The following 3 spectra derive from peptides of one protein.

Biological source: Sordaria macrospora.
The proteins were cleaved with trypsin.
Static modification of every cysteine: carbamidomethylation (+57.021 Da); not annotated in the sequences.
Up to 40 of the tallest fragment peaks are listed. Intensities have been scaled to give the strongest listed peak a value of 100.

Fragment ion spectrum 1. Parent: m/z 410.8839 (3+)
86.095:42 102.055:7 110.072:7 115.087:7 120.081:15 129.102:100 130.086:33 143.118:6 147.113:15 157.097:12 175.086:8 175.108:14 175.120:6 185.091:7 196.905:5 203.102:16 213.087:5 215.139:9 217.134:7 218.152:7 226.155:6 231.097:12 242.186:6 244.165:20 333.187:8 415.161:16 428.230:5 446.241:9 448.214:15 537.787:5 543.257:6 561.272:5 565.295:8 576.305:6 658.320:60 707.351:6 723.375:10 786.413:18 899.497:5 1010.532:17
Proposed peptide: TTEIKPDW[Oxidation]PK, 90%
Fragment assignments:
86.095 42 imm L/I
102.055 7 imm E
110.072 7 ?
115.087 7 ?
120.081 15 ?
129.102 100 y1-H2O
130.086 33 y1-NH3
143.118 6 ?
147.113 15 y1
157.097 12 ?
175.086 8 ?
175.108 14 a2
175.120 6 ?
185.091 7 b2-H2O
196.905 5 ?
203.102 16 b2
213.087 5 int. PD
215.139 9 ?
217.134 7 ?
218.152 7 ?
226.155 6 y2-H2O
231.097 12 int. TE
242.186 6 int. IK
244.165 20 y2
333.187 8 ?
415.161 16 int. PDW[Oxidation]
428.230 5 y3-H2O
446.241 9 y3
448.214 15 ?
537.787 5 ?
543.257 6 y4-H2O
561.272 5 y4
565.295 8 y9^2
576.305 6 ?
658.320 60 y5
707.351 6 ?
723.375 10 ?
786.413 18 y6
899.497 5 y7
1010.532 17 y8-H2O

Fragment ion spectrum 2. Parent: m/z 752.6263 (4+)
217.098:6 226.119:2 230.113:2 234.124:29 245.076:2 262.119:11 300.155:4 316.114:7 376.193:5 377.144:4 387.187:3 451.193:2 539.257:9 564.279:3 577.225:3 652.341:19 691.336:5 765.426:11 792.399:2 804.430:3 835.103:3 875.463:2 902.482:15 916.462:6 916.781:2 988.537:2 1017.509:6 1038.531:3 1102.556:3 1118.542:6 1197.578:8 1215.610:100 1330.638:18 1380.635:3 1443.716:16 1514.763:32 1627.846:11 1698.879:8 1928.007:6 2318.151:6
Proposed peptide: NFDEAIDKFTQAIALDPTN[Deamidated]HILYSNR, 99%
Fragment assignments:
217.098 6 ?
226.119 2 ?
230.113 2 int. TQ
234.124 29 a2
245.076 2 int. DE
262.119 11 b2
300.155 4 int. AID
316.114 7 int. DEA
376.193 5 y3
377.144 4 b3
387.187 3 ?
451.193 2 int. PTN[Deamidated]H
539.257 9 y4
564.279 3 int. PTN[Deamidated]HI
577.225 3 b5
652.341 19 y5
691.336 5 ?
765.426 11 y6
792.399 2 ?
804.430 3 ?
835.103 3 ?
875.463 2 ?
902.482 15 y7
916.462 6 ?
916.781 2 ?
988.537 2 ?
1017.509 6 y8
1038.531 3 ?
1102.556 3 ?
1118.542 6 y9
1197.578 8 ?
1215.610 100 y10
1330.638 18 y11
1380.635 3 b12
1443.716 16 y12
1514.763 32 y13
1627.846 11 y14
1698.879 8 y15
1928.007 6 y17
2318.151 6 y20

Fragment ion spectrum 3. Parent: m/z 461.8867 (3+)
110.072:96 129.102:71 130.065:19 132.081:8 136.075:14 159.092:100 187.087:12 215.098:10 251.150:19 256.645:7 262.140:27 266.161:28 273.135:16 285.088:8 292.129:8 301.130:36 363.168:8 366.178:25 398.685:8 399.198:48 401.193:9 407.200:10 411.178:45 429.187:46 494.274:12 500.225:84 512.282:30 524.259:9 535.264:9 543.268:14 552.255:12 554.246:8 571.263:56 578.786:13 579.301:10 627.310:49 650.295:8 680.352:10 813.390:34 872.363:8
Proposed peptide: HYQAAWDLHKD, 99%
Fragment assignments:
110.072 96 imm H
129.102 71 ?
130.065 19 ?
132.081 8 ?
136.075 14 imm Y
159.092 100 imm W
187.087 12 ?
215.098 10 b3^2
251.150 19 int. LH
256.645 7 y4^2
262.140 27 y2
266.161 28 int. HK
273.135 16 a2
285.088 8 ?
292.129 8 int. YQ
301.130 36 b2
363.168 8 int. YQA
366.178 25 int. DLH
398.685 8 y6-NH3^2
399.198 48 y3
401.193 9 a3
407.200 10 y6^2
411.178 45 b3-H2O
429.187 46 b3
494.274 12 y4-H2O
500.225 84 b4
512.282 30 y4
524.259 9 ?
535.264 9 ?
543.268 14 a5
552.255 12 int. WDLH
554.246 8 ?
571.263 56 b5
578.786 13 ?
579.301 10 ?
627.310 49 y5
650.295 8 ?
680.352 10 ?
813.390 34 y6
872.363 8 b7

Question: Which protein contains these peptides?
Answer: STI1 domain-containing protein (SMACR_01394, A0A8S8ZUE7).

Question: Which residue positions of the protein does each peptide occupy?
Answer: NFDEAIDKFTQAIALDPTNHILYSNR (19-44), TTEIKPDWPK (64-73), HYQAAWDLHKD (272-282).

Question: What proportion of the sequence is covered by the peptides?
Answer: 47 of 576 residues covered (8%).